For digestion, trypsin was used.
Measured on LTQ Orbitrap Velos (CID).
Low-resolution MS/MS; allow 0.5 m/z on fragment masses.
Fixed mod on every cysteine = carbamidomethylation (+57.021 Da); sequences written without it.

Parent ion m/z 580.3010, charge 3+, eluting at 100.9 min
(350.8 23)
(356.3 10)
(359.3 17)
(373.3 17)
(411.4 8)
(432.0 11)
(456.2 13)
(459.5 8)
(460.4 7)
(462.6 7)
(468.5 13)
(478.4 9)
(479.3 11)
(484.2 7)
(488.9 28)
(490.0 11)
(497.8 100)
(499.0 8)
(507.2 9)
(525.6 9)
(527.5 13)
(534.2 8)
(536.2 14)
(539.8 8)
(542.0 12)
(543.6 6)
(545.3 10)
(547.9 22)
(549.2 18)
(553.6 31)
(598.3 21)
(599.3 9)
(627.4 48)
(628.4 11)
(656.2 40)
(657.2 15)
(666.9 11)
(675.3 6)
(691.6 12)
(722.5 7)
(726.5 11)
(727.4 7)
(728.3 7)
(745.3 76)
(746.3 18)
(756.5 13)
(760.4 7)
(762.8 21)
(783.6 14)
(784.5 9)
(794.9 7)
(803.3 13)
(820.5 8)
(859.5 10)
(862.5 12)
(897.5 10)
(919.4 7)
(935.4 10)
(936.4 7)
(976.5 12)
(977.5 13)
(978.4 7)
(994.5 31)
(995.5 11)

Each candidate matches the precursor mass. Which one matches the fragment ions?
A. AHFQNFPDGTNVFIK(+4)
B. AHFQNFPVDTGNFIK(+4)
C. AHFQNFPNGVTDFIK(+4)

Answer: C

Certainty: firm, 99%
Labelled peaks: 356.3: b3, 373.3: b6(2+), 411.4: y3, 484.2: b4, 497.8: y9(2+), 507.2: b9(2+), 547.9: b10-H2O(2+), 598.3: b5, 599.3: b5+i, 627.4: y5, 726.5: y6, 745.3: b6, 746.3: b6+i, 783.6: y7, 794.9: b14(2+), 897.5: y8, 994.5: y9